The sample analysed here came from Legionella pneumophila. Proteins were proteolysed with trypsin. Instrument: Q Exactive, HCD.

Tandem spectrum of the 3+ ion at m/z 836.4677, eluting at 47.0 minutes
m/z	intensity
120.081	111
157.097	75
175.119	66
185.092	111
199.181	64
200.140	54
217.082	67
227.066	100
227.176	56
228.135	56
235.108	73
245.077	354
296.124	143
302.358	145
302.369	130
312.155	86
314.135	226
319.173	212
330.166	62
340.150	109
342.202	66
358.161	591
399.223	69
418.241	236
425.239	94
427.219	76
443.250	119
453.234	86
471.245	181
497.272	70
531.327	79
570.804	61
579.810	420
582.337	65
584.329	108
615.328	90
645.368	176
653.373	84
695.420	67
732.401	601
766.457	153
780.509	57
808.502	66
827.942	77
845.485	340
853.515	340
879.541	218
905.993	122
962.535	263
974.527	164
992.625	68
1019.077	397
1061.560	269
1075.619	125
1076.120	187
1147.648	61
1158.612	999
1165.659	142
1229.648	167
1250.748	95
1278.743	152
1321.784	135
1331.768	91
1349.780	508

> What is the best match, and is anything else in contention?
EDLILLRPGTGIAPSEISNIVGSR, high

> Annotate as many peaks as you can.
y11 1158.612, y7 732.401, b3 358.161, b13 1349.780, y11 2+ 579.810, y20 2+ 1019.077, b2 245.077, b7 853.515, y8 845.485, y10 1061.560, y19 2+ 962.535, y4 418.241, internal-PSE 314.135, y3 319.173, y21 2+ isotope 1076.120, b4 471.245, y6 645.368, y12 1229.648, y9 974.527, b12 1278.743, internal-PSE-H2O 296.124, b11 1165.659, a13 1321.784, y21 2+ 1075.619, y18 2+ 905.993, a4 443.250, internal-PS 185.092, b3-H2O 340.150, b5 584.329, b2-H2O 227.066, a12 1250.748, b13-H2O 1331.768, y12 2+ 615.328, b4-H2O 453.234, y5 531.327, y17 2+ 827.942, internal-PSEI 427.219, internal-VG 157.097, internal-PGTGIA 497.272, a2 217.082, y1 175.119, internal-DLI 342.202, internal-LI-CO 199.181, a3 330.166, y11-H2O 2+ 570.804, b11-H2O 1147.648, internal-NI 228.135, internal-LI 227.176, internal-NI-CO 200.140

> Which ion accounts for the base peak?
m/z 1158.612 is due to y11, that is, the last 11 residues (PSEISNIVGSR), charge 1+.

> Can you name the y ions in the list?
y1, y3, y4, y5, y6, y7, y8, y9, y10, y11, y12, y17, y18, y19, y20 and y21.